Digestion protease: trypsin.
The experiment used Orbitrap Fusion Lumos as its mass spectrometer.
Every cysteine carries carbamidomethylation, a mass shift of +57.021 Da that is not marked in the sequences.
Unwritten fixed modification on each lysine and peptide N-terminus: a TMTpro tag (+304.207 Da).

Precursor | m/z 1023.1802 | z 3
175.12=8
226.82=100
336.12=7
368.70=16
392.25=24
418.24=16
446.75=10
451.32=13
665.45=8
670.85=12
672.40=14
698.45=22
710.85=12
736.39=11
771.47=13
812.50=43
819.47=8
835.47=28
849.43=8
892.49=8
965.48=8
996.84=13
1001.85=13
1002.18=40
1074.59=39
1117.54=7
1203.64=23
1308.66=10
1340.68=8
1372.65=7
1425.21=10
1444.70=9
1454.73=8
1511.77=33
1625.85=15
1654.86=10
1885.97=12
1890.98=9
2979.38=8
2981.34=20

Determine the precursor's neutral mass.
Mass (neutral) 3066.519 Da, computed as (m/z − 1.00728) × 3.

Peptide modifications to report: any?
Yes - oxidation on M2.

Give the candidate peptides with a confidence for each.
GM(+15.99)NLVGYDAMAIGNHEFDNPLTVLR
Confidence: high, 99%

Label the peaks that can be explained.
- y1, 175.12
- y6, 698.45
- y7, 812.50
- y9, 1074.59
- y10, 1203.64
- y11, 1340.68
- y11^2+, 670.85
- y12, 1454.73
- y13, 1511.77
- b4, 736.39
- b5, 835.47
- b6, 892.49
- b10, 1372.65
- b4-CH4SO, 672.40
- b5-CH4SO, 771.47
- b10-CH4SO, 1308.66
- parent-CH4SO^3+, 1001.85
- internal GYD, 336.12
- parent-CH4SO^3+ isotope, 1002.18

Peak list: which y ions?
y1, y6, y7, y9, y10, y11, y12 and y13.